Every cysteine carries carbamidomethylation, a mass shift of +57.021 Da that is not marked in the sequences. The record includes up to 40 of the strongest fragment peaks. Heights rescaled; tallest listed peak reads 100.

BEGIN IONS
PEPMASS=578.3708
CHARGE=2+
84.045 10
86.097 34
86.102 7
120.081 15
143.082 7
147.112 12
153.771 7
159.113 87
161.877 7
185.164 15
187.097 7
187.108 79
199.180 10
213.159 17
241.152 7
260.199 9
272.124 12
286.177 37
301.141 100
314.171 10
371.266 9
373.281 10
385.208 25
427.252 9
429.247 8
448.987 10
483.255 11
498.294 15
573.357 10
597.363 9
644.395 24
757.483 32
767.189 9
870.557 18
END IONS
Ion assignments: y1 = 147.112, y2 = 260.199, y3 = 373.281, y5 = 573.357, y6 = 644.395, y7 = 757.483, y8 = 870.557, b2 = 187.108, b3 = 286.177, a2 = 159.113, int AA = 143.082, int VI-CO = 185.164, int VI = 213.159, int AAE = 272.124, int AEL = 314.171, int IAAE = 385.208, int AELL = 427.252, E-H2O immonium = 84.045, L/I immonium = 86.097
Peptide matches:
- SVVIIAAELLK - very strong
Modified residues: none
Formula: C54H98N12O15
Mass error: -0.4 ppm
Bonds covered: 8 of 10

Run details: The biological source of the sample is Mus musculus. Recorded for this sample: material: testis; genotype: wild type; extract: PDCD5 immunoprecipitate. The protease used was trypsin. The data come from Q Exactive Plus. Note that fragments of known charge are reported as if singly charged.